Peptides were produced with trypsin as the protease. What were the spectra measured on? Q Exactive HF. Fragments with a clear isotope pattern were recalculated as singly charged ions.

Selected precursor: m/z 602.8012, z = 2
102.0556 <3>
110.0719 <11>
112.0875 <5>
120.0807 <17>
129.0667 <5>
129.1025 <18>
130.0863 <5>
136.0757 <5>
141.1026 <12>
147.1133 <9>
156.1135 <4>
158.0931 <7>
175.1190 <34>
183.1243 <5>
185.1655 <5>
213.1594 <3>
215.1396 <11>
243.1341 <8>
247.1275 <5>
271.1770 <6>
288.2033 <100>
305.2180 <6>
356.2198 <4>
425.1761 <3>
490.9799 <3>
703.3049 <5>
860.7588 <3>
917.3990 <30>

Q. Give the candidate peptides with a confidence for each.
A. [+26.0157]-RFEEDVDIR
Confidence: 0.85

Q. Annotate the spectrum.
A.
immonium E 102.0556
immonium R-NH3 112.0875
immonium F 120.0807
y1-NH3 158.0931
y1 175.1190
b1 183.1243
y2-NH3 271.1770
y2 288.2033
b5 703.3049
b7 917.3990

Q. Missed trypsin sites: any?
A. 1 missed, following R1.

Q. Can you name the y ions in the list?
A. y1 and y2.

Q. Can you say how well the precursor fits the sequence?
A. From the calculated m/z, 602.8015, an error of -0.5 ppm follows.